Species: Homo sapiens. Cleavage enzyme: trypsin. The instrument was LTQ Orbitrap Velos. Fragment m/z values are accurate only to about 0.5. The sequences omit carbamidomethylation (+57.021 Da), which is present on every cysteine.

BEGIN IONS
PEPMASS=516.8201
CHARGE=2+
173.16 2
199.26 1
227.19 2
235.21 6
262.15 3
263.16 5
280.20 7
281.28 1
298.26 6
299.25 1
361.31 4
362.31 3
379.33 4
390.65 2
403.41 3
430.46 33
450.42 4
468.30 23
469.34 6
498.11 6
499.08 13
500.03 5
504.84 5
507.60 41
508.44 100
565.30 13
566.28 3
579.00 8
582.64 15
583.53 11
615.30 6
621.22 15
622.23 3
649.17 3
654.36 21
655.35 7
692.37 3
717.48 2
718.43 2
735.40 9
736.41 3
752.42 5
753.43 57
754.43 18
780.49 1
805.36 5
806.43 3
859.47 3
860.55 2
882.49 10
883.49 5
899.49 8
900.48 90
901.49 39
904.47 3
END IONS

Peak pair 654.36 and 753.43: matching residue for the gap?
Gap: 99.07 | Match: valine (V) | Residue mass: 99.07

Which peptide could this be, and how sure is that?
  K[Label:2H(4)]FVADGIFK[Label:2H(4)] [very strong]

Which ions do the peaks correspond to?
262.15: b2-18
263.16: b2-17
298.26: y2
361.31: b3-18
379.33: b3
468.30: y4
469.34: y4 isotope
507.60: parent-18(2+)
565.30: b5
654.36: y6
655.35: y6 isotope
717.48: b7-18
718.43: b7-17
735.40: b7
753.43: y7
754.43: y7 isotope
882.49: b8
900.48: y8
901.49: y8 isotope

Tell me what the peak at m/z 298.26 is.
m/z 298.26 = y2; the last 2 residues (FK), charge 1+.

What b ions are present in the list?
b3, b5, b7 and b8.

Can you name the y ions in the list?
y2, y4, y6, y7 and y8.

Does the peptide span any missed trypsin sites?
No missed sites.